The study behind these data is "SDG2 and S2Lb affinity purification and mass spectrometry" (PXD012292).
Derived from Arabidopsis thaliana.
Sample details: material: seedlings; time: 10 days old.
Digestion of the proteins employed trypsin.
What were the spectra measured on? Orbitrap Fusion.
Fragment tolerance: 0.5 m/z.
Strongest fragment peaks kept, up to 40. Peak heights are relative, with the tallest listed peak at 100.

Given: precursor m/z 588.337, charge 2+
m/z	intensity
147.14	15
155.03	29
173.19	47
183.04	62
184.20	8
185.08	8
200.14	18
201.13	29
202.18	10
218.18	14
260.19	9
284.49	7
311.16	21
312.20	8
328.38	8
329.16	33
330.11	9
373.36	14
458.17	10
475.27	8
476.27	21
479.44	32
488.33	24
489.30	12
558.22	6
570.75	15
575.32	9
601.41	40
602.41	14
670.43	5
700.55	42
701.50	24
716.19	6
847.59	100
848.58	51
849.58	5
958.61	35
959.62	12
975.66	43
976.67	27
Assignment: (+42.01)-SAQFVLDLLK (tentative)
Observed mass: 1174.659 Da
What each peak is:
147.14	y1
173.19	a2
183.04	b2-H2O
201.13	b2
260.19	y2
311.16	b3-H2O
329.16	b3
373.36	y3
458.17	b4-H2O
476.27	b4
479.44	y8-H2O^2
488.33	y4
558.22	b5-NH3
575.32	b5
601.41	y5
602.41	y5 M+1
670.43	b6-H2O
700.55	y6
701.50	y6 M+1
847.59	y7
848.58	y7 M+1
958.61	y8-NH3
959.62	y8-NH3 M+1
975.66	y8
976.67	y8 M+1